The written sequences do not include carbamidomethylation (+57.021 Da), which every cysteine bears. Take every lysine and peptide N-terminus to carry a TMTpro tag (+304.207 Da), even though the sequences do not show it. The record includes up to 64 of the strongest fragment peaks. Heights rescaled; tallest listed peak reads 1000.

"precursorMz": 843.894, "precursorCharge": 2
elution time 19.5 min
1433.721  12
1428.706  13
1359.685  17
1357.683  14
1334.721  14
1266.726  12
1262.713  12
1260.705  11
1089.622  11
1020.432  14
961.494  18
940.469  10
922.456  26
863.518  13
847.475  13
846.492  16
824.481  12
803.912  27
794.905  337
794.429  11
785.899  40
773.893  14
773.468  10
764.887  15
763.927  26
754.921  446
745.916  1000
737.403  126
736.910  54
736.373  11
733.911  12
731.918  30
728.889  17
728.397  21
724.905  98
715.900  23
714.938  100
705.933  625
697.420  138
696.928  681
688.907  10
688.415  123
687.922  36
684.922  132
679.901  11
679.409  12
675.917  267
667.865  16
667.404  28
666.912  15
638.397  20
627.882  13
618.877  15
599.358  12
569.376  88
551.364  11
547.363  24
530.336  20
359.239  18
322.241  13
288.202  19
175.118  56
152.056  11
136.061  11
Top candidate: S[+79.9663]RS[+79.9663]RS[+79.9663]PLAIR, 90%
Mods: phosphorylation on S1, phosphorylation on S3 and phosphorylation on S5; Chemical formula: C55[13C]7H115N20[15N]2O26P3; Monoisotopic mass: 1685.7741 Da; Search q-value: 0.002; Protein: Serine/arginine repetitive matrix protein 2 (SRRM2, Q9UQ35); Location: 2042-2051; Organism: Homo sapiens; Observed mass: 1685.773 Da
Ions assigned:
175.118	y1
288.202	y2
359.239	y3
530.336	b2-H3PO4
569.376	y5
638.397	y6-H3PO4
736.373	y6
794.905	parent-H3PO4^2
961.494	y8-H3PO4
1020.432	b5-H3PO4

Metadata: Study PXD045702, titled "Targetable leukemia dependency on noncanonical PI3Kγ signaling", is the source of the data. The sample was taken from Homo sapiens. Sample conditions: extract: phosphopeptide enrichment (Fe-NTA). The proteins had been digested by trypsin. The measurements used Orbitrap Fusion Lumos as the mass spectrometer and HCD for fragmentation.